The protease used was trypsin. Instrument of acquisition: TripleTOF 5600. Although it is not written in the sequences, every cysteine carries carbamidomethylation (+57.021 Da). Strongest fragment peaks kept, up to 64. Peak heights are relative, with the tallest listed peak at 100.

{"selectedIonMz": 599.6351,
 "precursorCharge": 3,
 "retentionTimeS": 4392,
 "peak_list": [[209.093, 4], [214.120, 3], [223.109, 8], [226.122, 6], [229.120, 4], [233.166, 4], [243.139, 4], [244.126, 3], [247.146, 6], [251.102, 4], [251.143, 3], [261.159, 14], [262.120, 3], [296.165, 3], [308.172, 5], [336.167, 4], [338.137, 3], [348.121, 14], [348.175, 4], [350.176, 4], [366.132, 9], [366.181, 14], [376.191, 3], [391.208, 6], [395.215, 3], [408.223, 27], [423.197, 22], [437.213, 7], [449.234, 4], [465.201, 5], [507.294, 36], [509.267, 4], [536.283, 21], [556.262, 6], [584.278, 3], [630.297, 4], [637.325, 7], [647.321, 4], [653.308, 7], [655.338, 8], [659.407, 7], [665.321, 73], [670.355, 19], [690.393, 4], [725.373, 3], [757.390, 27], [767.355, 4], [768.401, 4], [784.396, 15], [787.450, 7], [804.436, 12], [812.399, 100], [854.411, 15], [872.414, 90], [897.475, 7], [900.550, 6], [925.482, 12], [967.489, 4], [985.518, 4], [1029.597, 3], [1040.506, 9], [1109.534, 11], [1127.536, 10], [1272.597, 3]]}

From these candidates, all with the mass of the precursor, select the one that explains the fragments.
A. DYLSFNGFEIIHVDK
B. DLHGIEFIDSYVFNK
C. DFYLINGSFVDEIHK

Candidate B.

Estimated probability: 99%
Interpreted peaks:
261.16 → y2 +NK
408.22 → y3 +F
507.29 → y4 +V
670.36 → y5 +Y
757.39 → y6 +S
872.41 → y7 +D
985.52 → y8 +I
229.12 → b2 +DL
366.18 → b3 +H
423.20 → b4 +G
536.28 → b5 +I
665.32 → b6 +E
812.40 → b7 +F
925.48 → b8 +I
1040.51 → b9 +D
1127.54 → b10 +S
244.13 → y2-NH3
854.41 → y7-H2O
967.49 → y8-H2O
647.32 → b6-H2O
1109.53 → b10-H2O
1272.60 → b11-H2O
784.40 → a7
223.11 → int. SY-CO
247.15 → int. VF
251.10 → int. SY
262.12 → int. FN
308.17 → int. LHG
348.12 → int. DSY-H2O
366.13 → int. DSY
437.21 → int. HGIE
465.20 → int. DSYV